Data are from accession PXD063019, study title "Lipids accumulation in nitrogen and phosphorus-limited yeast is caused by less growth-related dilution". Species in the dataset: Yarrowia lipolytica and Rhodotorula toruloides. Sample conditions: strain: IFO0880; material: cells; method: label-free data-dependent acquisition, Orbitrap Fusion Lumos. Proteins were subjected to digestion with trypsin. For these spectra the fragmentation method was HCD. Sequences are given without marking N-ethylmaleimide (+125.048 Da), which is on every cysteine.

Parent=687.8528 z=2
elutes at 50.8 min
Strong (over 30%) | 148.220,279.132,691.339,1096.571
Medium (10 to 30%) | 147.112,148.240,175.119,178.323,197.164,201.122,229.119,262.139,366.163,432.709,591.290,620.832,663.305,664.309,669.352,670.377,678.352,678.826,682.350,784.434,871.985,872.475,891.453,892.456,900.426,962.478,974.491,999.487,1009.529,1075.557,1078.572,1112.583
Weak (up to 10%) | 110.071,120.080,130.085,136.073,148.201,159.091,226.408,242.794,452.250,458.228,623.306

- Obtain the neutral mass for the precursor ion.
  Neutral mass: 1373.691 Da; formula: (m/z − 1.00728) × 2.

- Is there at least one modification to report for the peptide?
  Negative.

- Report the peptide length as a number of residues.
  The peptide is 12 residues long.

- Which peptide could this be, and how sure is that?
  DLATLRNPQSPY
Confidence: 0.99
Other contenders: none

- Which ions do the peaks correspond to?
  136.073 (immonium Y); 201.122 (a2); 229.119 (b2); 279.132 (y2); 366.163 (y3); 670.377 (b6); 784.434 (b7); 974.491 (y8); 1009.529 (b9); 1075.557 (y9); 1078.572 (b10-H2O); 1096.571 (b10)

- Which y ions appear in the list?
  y2, y3, y8 and y9.

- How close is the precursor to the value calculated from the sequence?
  The calculated m/z equals 687.8542; accordingly, the error equals -2.1 ppm.